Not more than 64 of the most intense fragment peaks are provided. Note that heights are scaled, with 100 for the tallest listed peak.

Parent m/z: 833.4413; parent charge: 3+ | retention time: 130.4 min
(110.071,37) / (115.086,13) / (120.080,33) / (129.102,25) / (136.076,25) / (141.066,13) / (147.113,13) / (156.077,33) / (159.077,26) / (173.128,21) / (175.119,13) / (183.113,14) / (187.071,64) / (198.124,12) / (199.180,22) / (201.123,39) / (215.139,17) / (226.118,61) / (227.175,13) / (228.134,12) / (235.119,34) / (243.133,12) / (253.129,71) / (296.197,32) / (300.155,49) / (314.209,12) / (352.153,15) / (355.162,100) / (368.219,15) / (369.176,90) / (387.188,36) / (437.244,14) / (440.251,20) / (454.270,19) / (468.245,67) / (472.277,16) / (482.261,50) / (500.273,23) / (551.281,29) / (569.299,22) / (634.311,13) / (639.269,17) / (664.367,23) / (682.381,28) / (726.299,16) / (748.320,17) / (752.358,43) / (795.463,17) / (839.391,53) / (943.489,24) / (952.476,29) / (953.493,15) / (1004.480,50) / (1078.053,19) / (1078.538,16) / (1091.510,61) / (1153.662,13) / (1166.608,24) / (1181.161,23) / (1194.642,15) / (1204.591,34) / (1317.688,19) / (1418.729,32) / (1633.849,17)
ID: GELSIIPQEITLLSPC(+57.02)LHMLPH
Posterior probability: 99%
Modified residues: carbamidomethylation on C16 | Formula: C112H184N28O32S2 | Share of listed intensity explained: 56% | Cleavages seen: 13 of 21 | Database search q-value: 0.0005 | Precursor neutral mass: 2497.302 Da | Cleavage: one end was not made by the enzyme | Order not fixed by the main ion series: G1-E2, P7-I10, P15-L17, H18-L20
Peaks accounted for: H immonium (110.071) | y1 (156.077) | a2 (159.077) | b2 (187.071) | y2-H2O (235.119) | y2 (253.129) | int(LSI-H2O) (296.197) | b3 (300.155) | int(LSI) (314.209) | int(PQE) (355.162) | b4-H2O (369.176) | b4 (387.188) | int(IPQE) (468.245) | a5 (472.277) | b5-H2O (482.261) | b5 (500.273) | y5 (634.311) | int(PQEITL) (682.381) | int(PC(+57.02)LHML) (752.358) | y16 2+ (943.489) | y8 (1004.480) | y9 (1091.510) | y10 (1204.591) | y11 (1317.688) | y12 (1418.729)

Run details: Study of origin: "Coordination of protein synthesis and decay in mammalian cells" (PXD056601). Species sampled: Mus musculus. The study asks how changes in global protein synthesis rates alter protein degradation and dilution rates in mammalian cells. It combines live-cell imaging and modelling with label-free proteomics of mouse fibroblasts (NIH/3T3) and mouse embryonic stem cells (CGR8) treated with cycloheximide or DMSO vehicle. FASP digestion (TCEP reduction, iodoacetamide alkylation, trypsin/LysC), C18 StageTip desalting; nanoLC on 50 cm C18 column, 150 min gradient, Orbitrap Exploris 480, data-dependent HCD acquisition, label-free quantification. Digested with trypsin. The mass spectrometer used was Orbitrap Exploris 480, with HCD as the fragmentation method.